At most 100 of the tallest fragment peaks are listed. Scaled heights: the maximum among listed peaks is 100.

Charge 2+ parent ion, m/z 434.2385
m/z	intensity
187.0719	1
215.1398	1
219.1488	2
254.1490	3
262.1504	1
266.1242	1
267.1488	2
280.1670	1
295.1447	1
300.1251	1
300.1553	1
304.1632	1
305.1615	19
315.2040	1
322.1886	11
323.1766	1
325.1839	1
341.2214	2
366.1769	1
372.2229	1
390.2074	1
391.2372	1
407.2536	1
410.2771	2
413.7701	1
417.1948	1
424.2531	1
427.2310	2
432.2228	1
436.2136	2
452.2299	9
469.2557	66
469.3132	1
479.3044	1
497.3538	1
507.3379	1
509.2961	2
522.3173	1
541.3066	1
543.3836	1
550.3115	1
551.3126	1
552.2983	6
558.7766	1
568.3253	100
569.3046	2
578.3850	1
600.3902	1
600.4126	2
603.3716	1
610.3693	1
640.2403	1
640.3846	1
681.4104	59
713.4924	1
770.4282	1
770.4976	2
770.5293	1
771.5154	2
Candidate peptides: {"GEIVFFR": "99%"}
Modified residues: none; Elemental formula: C42H62N10O10; Calculated monoisotopic mass: 866.4650 Da; Explained intensity: 79%; Bonds covered: 4 of 6; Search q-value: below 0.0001; Protein: Uncharacterized protein (CCNA_02676, A0A0H3CAD5); Organism: Caulobacter vibrioides; Precursor neutral mass: 866.462 Da; Order taken from the database: G1-E2, F6-R7
Matched peaks: 187.0719: b2; 267.1488: int. FF-CO; 295.1447: int. FF; 300.1553: b3; 305.1615: y2-NH3; 322.1886: y2; 452.2299: y3-NH3; 469.2557: y3; 550.3115: y4-H2O; 568.3253: y4; 681.4104: y5

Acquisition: Organism(s): Caulobacter vibrioides NA1000. Experimental condition: strain: NA1000; material: whole cells. Digestion: trypsin. MS/MS acquired on timsTOF Pro.